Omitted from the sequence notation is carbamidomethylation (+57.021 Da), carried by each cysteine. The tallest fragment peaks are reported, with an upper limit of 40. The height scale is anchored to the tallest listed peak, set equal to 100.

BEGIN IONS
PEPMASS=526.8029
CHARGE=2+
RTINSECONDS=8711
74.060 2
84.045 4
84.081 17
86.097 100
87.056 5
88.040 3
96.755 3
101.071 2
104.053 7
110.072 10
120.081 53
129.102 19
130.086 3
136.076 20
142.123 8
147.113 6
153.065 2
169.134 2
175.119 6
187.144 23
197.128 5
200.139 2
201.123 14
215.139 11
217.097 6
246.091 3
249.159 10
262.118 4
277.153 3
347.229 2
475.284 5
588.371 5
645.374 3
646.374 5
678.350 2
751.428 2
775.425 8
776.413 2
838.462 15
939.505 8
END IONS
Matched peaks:
imm T 74.060
imm Q-NH3 84.045
imm K-NH3 84.081
imm L/I 86.097
imm Q 101.071
y(1)-H2O 129.102
y(1)-NH3 130.086
imm Y 136.076
y(1) 147.113
a(2) 187.144
b(2)-H2O 197.128
SL internal 201.123
b(2) 215.139
YL-CO internal 249.159
YL internal 277.153
y(3) 347.229
y(4) 475.284
y(5) 588.371
y(6) 751.428
y(7) 838.462
y(8) 939.505
Peptide: ITSYLQSLK, 0.99
PTMs: none; Chemical formula: C48H81N11O15; Monoisotopic mass: 1051.5914 Da; Matched intensity: 67%; Bond coverage: 7 of 8; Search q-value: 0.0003; Protein: MPN domain-containing protein (TRIADDRAFT_23419, B3RVP1); Position in protein: 186-194; Neutral mass: 1051.591 Da; Residues whose order the peaks leave open: S7-L8

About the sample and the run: The sample under study is from Trichoplax sp. H2. Experimental condition: material: whole animals. Protein cleavage by trypsin. The peptide ions were fragmented by HCD; the mass spectrometer was Q Exactive.